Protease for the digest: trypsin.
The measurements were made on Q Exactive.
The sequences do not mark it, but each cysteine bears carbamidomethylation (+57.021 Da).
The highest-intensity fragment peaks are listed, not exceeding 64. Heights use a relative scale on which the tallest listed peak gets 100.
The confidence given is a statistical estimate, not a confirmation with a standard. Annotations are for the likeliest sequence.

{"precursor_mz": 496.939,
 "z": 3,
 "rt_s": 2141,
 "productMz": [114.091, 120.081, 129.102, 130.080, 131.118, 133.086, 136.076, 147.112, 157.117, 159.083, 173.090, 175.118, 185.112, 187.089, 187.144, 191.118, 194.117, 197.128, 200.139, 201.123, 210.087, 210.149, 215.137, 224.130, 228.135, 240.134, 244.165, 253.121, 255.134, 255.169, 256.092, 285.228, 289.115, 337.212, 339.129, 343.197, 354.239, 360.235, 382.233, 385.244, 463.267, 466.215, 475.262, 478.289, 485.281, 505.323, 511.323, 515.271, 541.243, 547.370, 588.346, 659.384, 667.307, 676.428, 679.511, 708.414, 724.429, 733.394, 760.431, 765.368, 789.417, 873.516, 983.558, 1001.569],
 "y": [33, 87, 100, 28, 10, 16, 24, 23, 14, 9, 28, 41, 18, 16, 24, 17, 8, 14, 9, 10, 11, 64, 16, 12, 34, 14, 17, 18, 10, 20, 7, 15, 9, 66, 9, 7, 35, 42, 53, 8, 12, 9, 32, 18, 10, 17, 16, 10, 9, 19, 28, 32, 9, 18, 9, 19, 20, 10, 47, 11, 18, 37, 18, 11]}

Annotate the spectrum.
175.118 -> y1; 256.092 -> b3-H2O; 343.197 -> internal-TLQ; 360.235 -> y3; 475.262 -> y4; 588.346 -> y5; 659.384 -> y6; 760.431 -> y7; 873.516 -> y8; 983.558 -> y9-H2O; 1001.569 -> y9

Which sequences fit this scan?
1. DGTTLQLTAIDGKR | near certain